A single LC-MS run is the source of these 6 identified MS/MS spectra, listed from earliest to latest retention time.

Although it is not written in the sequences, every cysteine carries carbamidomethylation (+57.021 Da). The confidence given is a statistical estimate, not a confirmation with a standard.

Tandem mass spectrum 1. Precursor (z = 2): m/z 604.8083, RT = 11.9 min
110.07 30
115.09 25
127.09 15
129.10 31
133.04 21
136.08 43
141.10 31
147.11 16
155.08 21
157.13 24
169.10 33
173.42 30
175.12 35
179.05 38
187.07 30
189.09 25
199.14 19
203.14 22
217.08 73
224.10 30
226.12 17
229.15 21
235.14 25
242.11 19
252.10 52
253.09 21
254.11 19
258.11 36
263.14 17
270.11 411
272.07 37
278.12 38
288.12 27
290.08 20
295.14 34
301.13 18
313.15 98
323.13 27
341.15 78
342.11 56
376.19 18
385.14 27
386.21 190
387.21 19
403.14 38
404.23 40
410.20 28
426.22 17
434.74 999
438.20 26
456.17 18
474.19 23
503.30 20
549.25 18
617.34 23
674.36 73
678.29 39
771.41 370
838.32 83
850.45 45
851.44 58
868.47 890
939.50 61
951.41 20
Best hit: DGPAPPGNVGATR, probability 99%
Intensity explained: 77% | Bond coverage: 8 of 12
What each peak is: 434.74 [y9^2]; 868.47 [y9]; 270.11 [b3]; 771.41 [y8]; 386.21 [y8^2]; 313.15 [a4]; 341.15 [b4]; 674.36 [y7]; 939.50 [y10]; 851.44 [y9-NH3]; 252.10 [b3-H2O]; 850.45 [y9-H2O]; 404.23 [y4]; 175.12 [y1]; 169.10 [PA internal]; 141.10 [PA-CO internal]; 410.20 [a5]; 323.13 [b4-H2O]; 438.20 [b5]; 617.34 [y6]; 155.08 [GP internal]; 503.30 [y5]; 242.11 [a3]; 226.12 [GPA internal]; 426.22 [y9-NH3^2]; 127.09 [GP-CO internal]

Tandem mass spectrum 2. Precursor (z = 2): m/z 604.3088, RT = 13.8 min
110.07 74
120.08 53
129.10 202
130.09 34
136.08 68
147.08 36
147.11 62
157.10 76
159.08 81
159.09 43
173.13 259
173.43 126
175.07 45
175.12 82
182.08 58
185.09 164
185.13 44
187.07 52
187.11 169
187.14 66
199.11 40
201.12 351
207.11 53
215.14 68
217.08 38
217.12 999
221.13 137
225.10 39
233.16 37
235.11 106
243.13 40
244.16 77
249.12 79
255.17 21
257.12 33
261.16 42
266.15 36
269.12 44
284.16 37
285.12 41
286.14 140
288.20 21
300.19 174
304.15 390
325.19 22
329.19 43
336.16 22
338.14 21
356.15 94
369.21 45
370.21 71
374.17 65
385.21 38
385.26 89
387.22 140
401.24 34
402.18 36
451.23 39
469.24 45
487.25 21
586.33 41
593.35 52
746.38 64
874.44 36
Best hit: AYVQQLENSR, probability 90%
Intensity explained: 7% | Bond coverage: 4 of 9
What each peak is: 235.11 [b2]; 175.12 [y1]; 136.08 [immonium Y]; 746.38 [y6]; 207.11 [a2]; 874.44 [y7]; 487.25 [y8^2]

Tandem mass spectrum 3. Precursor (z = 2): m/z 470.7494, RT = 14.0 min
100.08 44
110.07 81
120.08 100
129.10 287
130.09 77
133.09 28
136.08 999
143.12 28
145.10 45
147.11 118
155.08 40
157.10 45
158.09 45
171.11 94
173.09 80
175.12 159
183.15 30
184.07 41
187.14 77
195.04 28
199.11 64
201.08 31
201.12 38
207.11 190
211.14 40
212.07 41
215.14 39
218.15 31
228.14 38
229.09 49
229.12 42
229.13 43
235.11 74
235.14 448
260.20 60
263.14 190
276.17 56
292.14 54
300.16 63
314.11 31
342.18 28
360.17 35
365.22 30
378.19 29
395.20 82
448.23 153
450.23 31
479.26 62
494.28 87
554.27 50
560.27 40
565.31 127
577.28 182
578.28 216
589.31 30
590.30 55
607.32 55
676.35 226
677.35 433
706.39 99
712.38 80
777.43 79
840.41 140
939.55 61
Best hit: YAVQNFAK, probability 99%
Intensity explained: 36% | Bond coverage: 7 of 7
What each peak is: 136.08 [immonium Y]; 129.10 [y1-H2O]; 207.11 [a2]; 147.11 [y1]; 120.08 [immonium F]; 706.39 [y6]; 777.43 [y7]; 130.09 [y1-NH3]; 235.11 [b2]; 479.26 [y4]; 607.32 [y5]; 590.30 [y5-NH3]; 201.12 [y2-NH3]; 218.15 [y2]; 365.22 [y3]; 342.18 [VQN internal]

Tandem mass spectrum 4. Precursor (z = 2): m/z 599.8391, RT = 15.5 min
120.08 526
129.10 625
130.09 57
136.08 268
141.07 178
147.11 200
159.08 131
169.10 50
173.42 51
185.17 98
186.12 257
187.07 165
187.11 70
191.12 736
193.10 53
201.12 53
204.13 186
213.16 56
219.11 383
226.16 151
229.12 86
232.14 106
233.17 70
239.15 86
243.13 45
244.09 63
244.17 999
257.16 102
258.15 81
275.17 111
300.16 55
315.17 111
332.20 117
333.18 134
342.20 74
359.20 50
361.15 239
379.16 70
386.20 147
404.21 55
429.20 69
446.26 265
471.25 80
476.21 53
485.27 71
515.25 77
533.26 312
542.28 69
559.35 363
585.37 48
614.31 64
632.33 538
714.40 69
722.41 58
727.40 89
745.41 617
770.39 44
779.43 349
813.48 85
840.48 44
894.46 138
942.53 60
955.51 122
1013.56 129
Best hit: GKAEVELLDPK, probability 99%
Intensity explained: 34% | Bond coverage: 9 of 10
What each peak is: 244.17 [y2]; 129.10 [y1-H2O]; 186.12 [b2]; 147.11 [y1]; 226.16 [y2-H2O]; 386.20 [b4]; 1013.56 [y9]; 955.51 [b9]; 257.16 [b3]; 727.40 [b7]; 239.15 [b3-H2O]; 813.48 [y7]; 471.25 [EVEL internal]; 342.20 [VEL internal]; 485.27 [b5]; 429.20 [AEVE internal]; 714.40 [y6]; 614.31 [b6]; 130.09 [y1-NH3]; 300.16 [AEV internal]; 359.20 [y3]; 169.10 [b2-NH3]; 585.37 [y5]; 840.48 [b8]

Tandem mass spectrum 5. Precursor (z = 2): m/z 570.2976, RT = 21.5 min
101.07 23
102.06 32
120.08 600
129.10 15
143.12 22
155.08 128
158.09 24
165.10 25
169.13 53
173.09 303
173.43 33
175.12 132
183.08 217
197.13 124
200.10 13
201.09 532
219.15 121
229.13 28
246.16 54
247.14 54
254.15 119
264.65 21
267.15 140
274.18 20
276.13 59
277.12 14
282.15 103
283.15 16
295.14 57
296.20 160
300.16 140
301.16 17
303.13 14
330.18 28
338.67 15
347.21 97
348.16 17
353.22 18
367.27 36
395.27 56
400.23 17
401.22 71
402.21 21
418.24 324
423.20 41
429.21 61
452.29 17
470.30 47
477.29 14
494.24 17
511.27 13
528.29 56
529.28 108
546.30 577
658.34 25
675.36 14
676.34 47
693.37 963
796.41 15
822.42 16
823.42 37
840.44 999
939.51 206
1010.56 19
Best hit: EAVFFQATAR, probability 99%
Intensity explained: 86% | Bond coverage: 8 of 9
What each peak is: 840.44 [y7]; 693.37 [y6]; 120.08 [immonium F]; 546.30 [y5]; 201.09 [b2]; 418.24 [y4]; 173.09 [a2]; 183.08 [b2-H2O]; 939.51 [y8]; 300.16 [b3]; 267.15 [FF-CO internal]; 175.12 [y1]; 219.15 [VF-CO internal]; 529.28 [y5-NH3]; 282.15 [b3-H2O]; 347.21 [y3]; 401.22 [y4-NH3]; 429.21 [b4-H2O]; 276.13 [FQ internal]; 295.14 [FF internal]; 528.29 [y5-H2O]; 246.16 [y2]; 247.14 [VF internal]; 676.34 [y6-NH3]; 423.20 [FFQ internal]; 823.42 [y7-NH3]; 102.06 [a1]; 229.13 [y2-NH3]; 330.18 [y3-NH3]; 158.09 [y1-NH3]; 101.07 [immonium Q]; 264.65 [y5-H2O^2]; 494.24 [FFQA internal]; 400.23 [y4-H2O]; 822.42 [y7-H2O]; 338.67 [y6-NH3^2]; 675.36 [y6-H2O]; 200.10 [QA internal]

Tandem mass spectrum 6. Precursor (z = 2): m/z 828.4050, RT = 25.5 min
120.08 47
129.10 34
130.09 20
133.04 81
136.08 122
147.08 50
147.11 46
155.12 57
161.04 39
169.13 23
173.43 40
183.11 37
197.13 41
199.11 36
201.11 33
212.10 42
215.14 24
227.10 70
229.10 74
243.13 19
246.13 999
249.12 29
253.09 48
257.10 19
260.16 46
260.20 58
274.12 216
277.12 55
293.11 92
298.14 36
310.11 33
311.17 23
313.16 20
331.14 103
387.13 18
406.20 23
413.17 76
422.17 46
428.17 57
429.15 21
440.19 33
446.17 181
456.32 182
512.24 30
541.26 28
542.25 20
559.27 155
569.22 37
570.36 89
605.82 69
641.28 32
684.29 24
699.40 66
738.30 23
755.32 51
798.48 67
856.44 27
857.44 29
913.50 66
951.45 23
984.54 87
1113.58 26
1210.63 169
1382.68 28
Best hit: CIGDPEADVENPVLK, probability 99%
Intensity explained: 67% | Bond coverage: 12 of 14
What each peak is: 246.13 [a2]; 274.12 [b2]; 456.32 [y4]; 446.17 [b4]; 1210.63 [y11]; 331.14 [b3]; 570.36 [y5]; 984.54 [y9]; 133.04 [a1]; 413.17 [DPEA internal]; 227.10 [PE internal]; 605.82 [y11^2]; 798.48 [y7]; 699.40 [y6]; 913.50 [y8]; 260.20 [y2]; 147.11 [y1]; 212.10 [NP internal]; 197.13 [PV internal]; 298.14 [PEA internal]; 199.11 [PE-CO internal]; 129.10 [y1-H2O]; 641.28 [PEADVE internal]; 512.24 [PEADV internal]; 1382.68 [y13]; 1113.58 [y10]; 169.13 [PV-CO internal]; 311.17 [NPV internal]; 130.09 [y1-NH3]

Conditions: Taxonomy: Arabidopsis thaliana. Digestion protease: trypsin. Measured on Q Exactive (HCD).